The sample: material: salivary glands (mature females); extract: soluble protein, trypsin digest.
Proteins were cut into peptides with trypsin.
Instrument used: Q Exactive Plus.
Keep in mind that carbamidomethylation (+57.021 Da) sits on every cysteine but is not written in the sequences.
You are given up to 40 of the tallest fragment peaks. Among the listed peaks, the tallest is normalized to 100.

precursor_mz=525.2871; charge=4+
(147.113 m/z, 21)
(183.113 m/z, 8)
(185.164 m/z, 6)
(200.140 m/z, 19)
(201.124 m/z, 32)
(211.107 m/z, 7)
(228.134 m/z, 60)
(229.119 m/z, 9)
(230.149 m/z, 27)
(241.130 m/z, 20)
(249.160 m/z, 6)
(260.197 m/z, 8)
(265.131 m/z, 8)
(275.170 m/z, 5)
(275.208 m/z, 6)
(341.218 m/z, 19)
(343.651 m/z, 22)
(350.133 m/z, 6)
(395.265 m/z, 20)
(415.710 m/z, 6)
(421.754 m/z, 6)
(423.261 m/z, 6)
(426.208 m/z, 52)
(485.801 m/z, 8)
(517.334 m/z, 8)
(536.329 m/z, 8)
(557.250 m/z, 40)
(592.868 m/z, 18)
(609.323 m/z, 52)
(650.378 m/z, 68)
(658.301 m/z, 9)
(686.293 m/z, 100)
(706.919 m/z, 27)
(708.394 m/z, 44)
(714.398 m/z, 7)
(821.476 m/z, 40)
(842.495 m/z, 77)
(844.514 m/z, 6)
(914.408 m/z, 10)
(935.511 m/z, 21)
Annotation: y_1 +K = 147.113, y_2 +K = 275.208, y_4 +EL = 517.334, y_7 +PLD = 842.495, y_7^2 = 421.754, y_8^2 +K = 485.801, y_9^2 +T = 536.329, y_10^2 +L = 592.868, y_11^2 +D = 650.378, y_12^2 +L = 706.919, b_4 = 426.208, b_5 +M = 557.250, b_6 +E = 686.293, b_6^2 = 343.651, b_8 +LD = 914.408, a_6 = 658.301, internal LD-28 = 201.124, internal LD = 229.119, internal TK = 230.149
Putative peptide: GRPDMELDLTKPLDELKK, 0.99
Modified residues: none | Formula: C91H156N24O30S | Calculated mass: 2097.1140 Da | Share of listed intensity explained: 59% | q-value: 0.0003
Probably mixed in: INLVGEYIK, charge 2, m/z 524.81; its peaks: b_2 = 228.134, y_2 = 260.197, b_3 = 341.218, y_3 = 423.261, y_5 = 609.323, y_6 = 708.394, y_7 = 821.476